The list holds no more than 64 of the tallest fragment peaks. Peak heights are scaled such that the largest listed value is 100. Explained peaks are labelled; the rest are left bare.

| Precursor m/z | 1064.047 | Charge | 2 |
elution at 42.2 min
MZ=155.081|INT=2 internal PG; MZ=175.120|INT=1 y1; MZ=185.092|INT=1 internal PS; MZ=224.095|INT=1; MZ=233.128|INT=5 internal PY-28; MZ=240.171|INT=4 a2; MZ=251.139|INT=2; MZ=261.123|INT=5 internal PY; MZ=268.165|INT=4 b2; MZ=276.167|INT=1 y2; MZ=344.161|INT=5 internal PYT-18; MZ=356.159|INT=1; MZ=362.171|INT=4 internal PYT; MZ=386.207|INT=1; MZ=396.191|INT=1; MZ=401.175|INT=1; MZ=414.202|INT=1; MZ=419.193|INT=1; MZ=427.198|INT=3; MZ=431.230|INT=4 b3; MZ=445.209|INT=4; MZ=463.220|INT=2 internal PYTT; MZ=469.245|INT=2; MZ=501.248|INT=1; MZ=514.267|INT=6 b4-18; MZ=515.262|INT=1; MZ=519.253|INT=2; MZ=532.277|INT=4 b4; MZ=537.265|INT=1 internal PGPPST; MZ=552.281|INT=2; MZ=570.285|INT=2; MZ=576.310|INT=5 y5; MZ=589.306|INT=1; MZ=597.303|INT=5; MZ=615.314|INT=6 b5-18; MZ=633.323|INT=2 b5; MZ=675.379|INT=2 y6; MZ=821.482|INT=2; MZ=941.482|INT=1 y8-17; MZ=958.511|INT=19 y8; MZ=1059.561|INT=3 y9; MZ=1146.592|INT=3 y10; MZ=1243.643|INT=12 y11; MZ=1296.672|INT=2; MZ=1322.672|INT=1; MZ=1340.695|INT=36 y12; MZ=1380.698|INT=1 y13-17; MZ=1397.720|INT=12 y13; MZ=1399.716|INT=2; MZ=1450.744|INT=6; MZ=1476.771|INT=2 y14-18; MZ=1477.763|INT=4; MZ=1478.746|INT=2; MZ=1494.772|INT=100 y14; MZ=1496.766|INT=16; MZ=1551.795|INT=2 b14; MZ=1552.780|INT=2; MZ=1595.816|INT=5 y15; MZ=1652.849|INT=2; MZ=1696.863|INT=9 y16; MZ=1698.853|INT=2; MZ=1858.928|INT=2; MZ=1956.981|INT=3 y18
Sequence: [+57.0215]-LPYTTPGPPSTPWVSNVTR
How sure: leaning
Neutral mass: 2126.079 Da

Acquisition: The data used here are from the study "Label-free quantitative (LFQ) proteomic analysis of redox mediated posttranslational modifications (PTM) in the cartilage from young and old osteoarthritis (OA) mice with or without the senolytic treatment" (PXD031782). The sample is from Mus musculus. The study asks whether intra-articular senolytic treatment (UBX0101, a p53/MDM2 interaction inhibitor) changes oxidative post-translational modifications (advanced glycation and lipoxidation end products) and protein abundance in knee joint cartilage of young and aged mice with surgically induced osteoarthritis. Young (10 week) and aged (19 month) male mice received anterior cruciate ligament transection and then vehicle or UBX0101 injections, and cartilage proteins were analysed by label-free proteomics. Sample details: strain: C57BL/6; material: knee joint cartilage; health: osteoarthritis (anterior cruciate ligament transection). For digestion, trypsin was used. Tandem mass spectra were obtained on Q Exactive HF.